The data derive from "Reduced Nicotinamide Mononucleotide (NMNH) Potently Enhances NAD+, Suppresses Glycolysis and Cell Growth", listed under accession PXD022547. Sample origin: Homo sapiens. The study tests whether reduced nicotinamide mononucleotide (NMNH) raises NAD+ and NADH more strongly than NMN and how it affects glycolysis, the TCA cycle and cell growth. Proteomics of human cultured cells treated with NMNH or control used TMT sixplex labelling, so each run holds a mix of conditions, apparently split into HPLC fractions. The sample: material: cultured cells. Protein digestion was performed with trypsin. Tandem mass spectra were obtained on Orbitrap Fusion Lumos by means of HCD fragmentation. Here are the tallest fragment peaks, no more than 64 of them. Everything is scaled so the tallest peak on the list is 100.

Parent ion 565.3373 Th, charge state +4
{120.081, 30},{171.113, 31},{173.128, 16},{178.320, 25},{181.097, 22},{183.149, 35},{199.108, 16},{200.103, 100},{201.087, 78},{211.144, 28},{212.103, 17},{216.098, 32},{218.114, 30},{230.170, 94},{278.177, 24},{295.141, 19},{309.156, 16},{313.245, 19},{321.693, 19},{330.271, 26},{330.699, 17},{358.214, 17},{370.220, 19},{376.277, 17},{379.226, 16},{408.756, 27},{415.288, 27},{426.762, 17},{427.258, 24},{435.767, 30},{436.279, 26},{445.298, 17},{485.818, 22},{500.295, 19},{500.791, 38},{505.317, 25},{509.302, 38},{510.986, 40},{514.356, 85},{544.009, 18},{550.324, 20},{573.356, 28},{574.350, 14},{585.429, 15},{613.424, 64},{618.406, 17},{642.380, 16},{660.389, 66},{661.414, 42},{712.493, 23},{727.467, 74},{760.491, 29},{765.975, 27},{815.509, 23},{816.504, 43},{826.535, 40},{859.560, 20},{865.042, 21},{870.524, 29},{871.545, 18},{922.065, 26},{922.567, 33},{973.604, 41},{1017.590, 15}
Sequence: NTK(tmt)SPLFVGK(tmt)VVNPTQA
ID confidence: 99%
Modifications: a TMT 6/10/11-plex tag on K3 and a TMT 6/10/11-plex tag on K10; Calculated mass: 2257.3200 Da; Bond coverage: 11 of 16; Source protein: Alpha-1-antiproteinase (SERPINA1, P34955); Protein's organism: Bos taurus; Precursor neutral mass: 2257.320 Da; Order taken from the database: N1-T2, V8-K10, P14-T15, Q16-A17
Assignments: imm(F) at 120.081 | y2-H2O at 200.103 | y2-NH3 at 201.087 | b2 at 216.098 | y2 at 218.114 | whole tag at 230.170 | b3-H2O++ at 278.177 | b4-H2O++ at 321.693 | b4++ at 330.699 | int PLF at 358.214 | b5-H2O++ at 370.220 | b5++ at 379.226 | b6-H2O++ at 426.762 | b6-NH3++ at 427.258 | b6++ at 435.767 | b7-H2O++ at 500.295 | b7-NH3++ at 500.791 | b7++ at 509.302 | b10+++ at 510.986 | int VGK(tmt) at 514.356 | b11+++ at 544.009 | b8-NH3++ at 550.324 | b3 at 573.356 | int VGK(tmt)V at 613.424 | b4-H2O at 642.380 | b4 at 660.389 | b10++ at 765.975 | b11++ at 815.509 | b12++ at 865.042 | b6 at 870.524 | b13++ at 922.065 | b13++ 13C at 922.567 | b7 at 1017.590